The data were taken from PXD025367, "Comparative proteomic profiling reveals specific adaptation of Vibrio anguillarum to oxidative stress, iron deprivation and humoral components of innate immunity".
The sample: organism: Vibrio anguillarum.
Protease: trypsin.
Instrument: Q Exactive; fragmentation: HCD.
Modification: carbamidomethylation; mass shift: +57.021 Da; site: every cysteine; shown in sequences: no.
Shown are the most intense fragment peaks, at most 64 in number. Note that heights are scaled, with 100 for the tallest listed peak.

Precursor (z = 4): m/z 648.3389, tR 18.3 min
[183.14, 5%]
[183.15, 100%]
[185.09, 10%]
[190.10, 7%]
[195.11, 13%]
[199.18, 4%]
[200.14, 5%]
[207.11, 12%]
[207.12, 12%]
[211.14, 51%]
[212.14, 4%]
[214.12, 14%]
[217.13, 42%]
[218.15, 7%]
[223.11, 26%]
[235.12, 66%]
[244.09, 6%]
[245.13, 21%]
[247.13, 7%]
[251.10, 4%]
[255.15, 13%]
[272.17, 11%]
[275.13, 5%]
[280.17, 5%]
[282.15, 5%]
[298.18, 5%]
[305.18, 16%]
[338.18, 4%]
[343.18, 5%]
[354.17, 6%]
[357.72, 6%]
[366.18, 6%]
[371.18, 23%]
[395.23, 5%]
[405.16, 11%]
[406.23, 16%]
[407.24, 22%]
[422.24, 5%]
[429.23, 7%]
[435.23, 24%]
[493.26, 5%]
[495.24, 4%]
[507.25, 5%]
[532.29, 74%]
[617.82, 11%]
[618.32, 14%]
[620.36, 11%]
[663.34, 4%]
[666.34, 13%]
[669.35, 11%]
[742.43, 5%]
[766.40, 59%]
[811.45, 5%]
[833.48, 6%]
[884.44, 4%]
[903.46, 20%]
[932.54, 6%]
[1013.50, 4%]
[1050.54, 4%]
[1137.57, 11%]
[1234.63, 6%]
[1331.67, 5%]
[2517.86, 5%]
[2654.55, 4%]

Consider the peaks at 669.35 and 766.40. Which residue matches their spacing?
gap=97.05; residue=proline (P); residue mass=97.05

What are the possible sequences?
IPPSIHPLCPFPPPHHPHPYPR
Conf.: 98%

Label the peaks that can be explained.
a2 at 183.15, internal PS at 185.09, internal PP at 195.11, internal HP-CO at 207.12, b2 at 211.14, internal PF-CO at 217.13, internal HP at 235.12, internal PF at 245.13, internal HH-CO at 247.13, y2-NH3 at 255.15, y2 at 272.17, internal HH at 275.13, internal PSI-H2O at 280.17, internal PPS at 282.15, internal PSI at 298.18, internal SIH at 338.18, internal PLC at 371.18, b4 at 395.23, internal CPF at 405.16, internal PPPH at 429.23, y3 at 435.23, internal PHPY at 495.24, y4 at 532.29, y10++ at 617.82, y10++ 13C at 618.32, internal PPPHHP at 663.34, y11++ at 666.34, y5 at 669.35, b7 at 742.43, y6 at 766.40, y7 at 903.46, y9 at 1137.57, y10 at 1234.63, y11 at 1331.67